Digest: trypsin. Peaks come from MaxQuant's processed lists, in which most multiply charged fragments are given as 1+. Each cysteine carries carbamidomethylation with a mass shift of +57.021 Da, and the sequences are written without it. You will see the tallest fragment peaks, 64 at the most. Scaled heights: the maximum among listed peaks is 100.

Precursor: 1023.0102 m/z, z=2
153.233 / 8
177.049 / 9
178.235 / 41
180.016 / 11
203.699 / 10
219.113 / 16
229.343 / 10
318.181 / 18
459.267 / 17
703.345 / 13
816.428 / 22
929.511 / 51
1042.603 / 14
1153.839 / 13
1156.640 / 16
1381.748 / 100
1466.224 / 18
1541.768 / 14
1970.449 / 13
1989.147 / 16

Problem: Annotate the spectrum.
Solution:
| m/z | ion |
|---|---|
| 459.267 | y(5) |
| 703.345 | y(7) |
| 816.428 | y(8) |
| 929.511 | y(9) |
| 1042.603 | y(10) |
| 1156.640 | y(11) |
| 1381.748 | y(13) |
| 1541.768 | y(14) |
| 219.113 | b(2) |
| 318.181 | b(3) |

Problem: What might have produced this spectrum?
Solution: FAVADCPQNILLEDAAAAR
Match probability: 0.99

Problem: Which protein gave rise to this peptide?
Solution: Protein son of sevenless (LOC113502709, A0A7E5WIJ9, Trichoplusia ni), residues 599 to 617.